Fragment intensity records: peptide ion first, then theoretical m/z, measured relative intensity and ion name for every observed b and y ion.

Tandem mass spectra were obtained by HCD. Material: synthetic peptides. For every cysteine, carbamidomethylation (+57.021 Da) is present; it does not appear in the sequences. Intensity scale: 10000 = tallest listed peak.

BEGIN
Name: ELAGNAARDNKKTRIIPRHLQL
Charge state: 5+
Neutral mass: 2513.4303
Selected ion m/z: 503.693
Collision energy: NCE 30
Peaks
734.429  10000 = y19 3+
715.422  8306 = y18 3+
714.738  6748 = b19 3+
677.408  6460 = y17 3+
539.674  4539 = y13 3+
132.102  3884 = y1
653.729  3301 = y16 3+
687.938  2842 = y11 2+
243.134  2253 = b2
758.108  1473 = y20 3+
623.891  988 = y10 2+
260.160  906 = y2
630.050  820 = y15 3+
763.457  781 = y6
752.433  443 = b20 3+
501.660  440 = y12 3+
END

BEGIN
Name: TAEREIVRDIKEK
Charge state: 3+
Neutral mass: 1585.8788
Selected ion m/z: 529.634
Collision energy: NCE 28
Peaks
720.894  10000 = b12 2+
656.373  6465 = b11 2+
535.783  5273 = b9 2+
147.113  4673 = y1
500.811  1617 = y8 2+
276.155  1521 = y2
517.334  1337 = y4
700.362  859 = b6
587.278  814 = b5
478.270  789 = b8 2+
592.325  762 = b10 2+
173.092  566 = b2
707.904  438 = y11 2+
643.383  395 = y10 2+
632.361  315 = y5
458.236  246 = b4
350.685  201 = b6 2+
302.135  129 = b3
END

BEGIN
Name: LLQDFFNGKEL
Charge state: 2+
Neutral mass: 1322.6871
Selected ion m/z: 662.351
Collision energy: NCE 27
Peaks
227.175  10000 = b2
1097.526  9678 = y9
969.468  8145 = y8
707.372  5342 = y6
549.267  4712 = y9 2+
446.261  4319 = y4
560.304  4021 = y5
854.441  3860 = y7
355.234  3145 = b3
596.803  3120 = b10 2+
470.261  2250 = b4
132.102  1775 = y1
617.329  1733 = b5
1210.610  1680 = y10
389.239  1488 = y3
261.145  1473 = y2
605.809  1444 = y10 2+
764.398  756 = b6
END

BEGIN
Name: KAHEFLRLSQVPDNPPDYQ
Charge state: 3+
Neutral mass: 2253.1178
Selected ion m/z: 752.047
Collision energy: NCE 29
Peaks
147.076  10000 = y1
818.434  9883 = b14 2+
619.272  7461 = y5
310.140  7100 = y2
655.372  5952 = b11 2+
761.412  2786 = b13 2+
605.838  2296 = b10 2+
973.000  2036 = b17 2+
866.960  1893 = b15 2+
1054.532  1798 = b18 2+
522.219  1682 = y4
1309.738  1528 = b11
703.899  808 = b12 2+
END

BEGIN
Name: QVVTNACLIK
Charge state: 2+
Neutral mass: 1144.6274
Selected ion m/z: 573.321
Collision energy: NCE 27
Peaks
918.508  10000 = y8
819.439  9673 = y7
718.392  4619 = y6
228.134  4268 = b2
604.349  3157 = y5
147.113  2576 = y1
410.223  1812 = y7 2+
533.312  1694 = y4
260.197  1415 = y2
459.758  1267 = y8 2+
327.203  1011 = b3
373.281  670 = y3
1017.576  494 = y9
613.330  177 = b6
428.250  101 = b4
359.699  100 = y6 2+
886.445  88 = b8
509.292  78 = y9 2+
999.529  63 = b9
END

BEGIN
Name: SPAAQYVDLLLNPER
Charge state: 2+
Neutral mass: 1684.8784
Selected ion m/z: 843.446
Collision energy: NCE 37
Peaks
256.129  10000 = b3
854.509  7148 = y7
185.092  6357 = b2
1231.668  6060 = y10
969.536  5171 = y8
1068.605  5098 = y9
401.214  4070 = y3
327.166  4058 = b4
175.119  3350 = y1
515.257  2786 = y4
628.341  2744 = y5
741.425  2668 = y6
1359.727  2639 = y11
1430.764  2433 = y12
455.225  2148 = b5
1501.801  1403 = y13
618.288  760 = b6
832.384  237 = b8
304.162  159 = y2
717.357  156 = b7
945.468  98 = b9
1058.552  62 = b10
1511.774  55 = b14
751.404  46 = y13 2+
END

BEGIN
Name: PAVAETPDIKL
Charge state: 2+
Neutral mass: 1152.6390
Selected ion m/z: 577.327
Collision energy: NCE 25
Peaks
169.097  10000 = b2
886.488  7231 = y8
268.166  6885 = b3
985.556  6562 = y9
373.281  6011 = y3
781.373  4827 = b8
260.197  4209 = y2
894.457  3894 = b9
569.293  3191 = b6
585.361  3091 = y5
815.451  2979 = y7
339.203  2883 = b4
686.408  2761 = y6
468.245  2356 = b5
1056.594  2272 = y10
493.282  478 = y9 2+
511.779  447 = b10 2+
132.102  237 = y1
1022.552  220 = b10
488.308  125 = y4
666.346  118 = b7
528.800  92 = y10 2+
END

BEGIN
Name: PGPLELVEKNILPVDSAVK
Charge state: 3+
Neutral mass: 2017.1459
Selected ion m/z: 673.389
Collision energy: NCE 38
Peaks
715.398  10000 = y7
828.483  2595 = y8
494.261  2262 = b5
155.081  2128 = b2
404.250  1978 = y4
607.345  1866 = b6
519.277  1694 = y5
365.218  1494 = b4
147.113  1447 = y1
706.411  1329 = y13 2+
706.413  1329 = b7
835.456  1221 = b8
539.301  1072 = b10 2+
963.551  1072 = b9
358.203  1030 = y7 2+
246.181  978 = y2
1055.609  951 = y10
252.134  790 = b3
941.567  778 = y9
317.218  650 = y3
618.346  633 = y6
1077.594  478 = b10
595.843  416 = b11 2+
652.385  338 = b12 2+
1312.747  276 = y12
1183.704  261 = y11
1190.678  231 = b11
961.054  206 = y18 2+
592.356  157 = y11 2+
1411.816  129 = y13
1303.762  125 = b12
827.475  125 = y15 2+
END

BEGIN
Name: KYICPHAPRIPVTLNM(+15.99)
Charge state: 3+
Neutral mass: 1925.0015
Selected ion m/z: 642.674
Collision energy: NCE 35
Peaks
166.053  10000 = y1
280.096  5352 = y2
767.422  3040 = b13 2+
716.898  1565 = b12 2+
400.200  1381 = b6 2+
565.280  1223 = b4
823.964  1084 = b14 2+
405.250  938 = b3
880.985  856 = b15 2+
562.295  822 = b9 2+
618.837  728 = b10 2+
870.429  671 = b7
292.166  634 = b2
435.718  518 = b7 2+
667.364  516 = b11 2+
817.929  411 = y14 2+
393.180  396 = y3
799.392  360 = b6
1056.587  294 = y9
662.333  146 = b5
1236.667  143 = b10
681.372  136 = y12 2+
690.349  126 = y6
494.228  109 = y4
283.144  68 = b4 2+
END

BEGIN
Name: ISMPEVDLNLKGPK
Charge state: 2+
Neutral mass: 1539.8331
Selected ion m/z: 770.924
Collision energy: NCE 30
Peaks
605.346  10000 = y11 2+
1209.684  4524 = y11
670.866  2234 = y12 2+
983.588  1522 = y9
884.520  1504 = y8
201.123  1042 = b2
1112.631  883 = y10
301.187  857 = y3
769.493  724 = y7
714.382  531 = y13 2+
656.409  413 = y6
429.282  335 = y4
147.113  251 = y1
244.166  241 = y2
1340.724  200 = y12
492.298  198 = y9 2+
542.366  172 = y5
556.819  165 = y10 2+
1427.756  146 = y13
429.217  96 = b4
END

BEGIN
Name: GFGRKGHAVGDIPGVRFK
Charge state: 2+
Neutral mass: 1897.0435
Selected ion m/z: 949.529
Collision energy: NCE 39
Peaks
1082.549  10000 = b11
816.509  6343 = y7
418.220  2162 = b4
703.425  2083 = y6
541.778  1853 = b11 2+
147.113  1790 = y1
205.097  1611 = b2
1352.743  1523 = y13
546.315  1328 = b5
END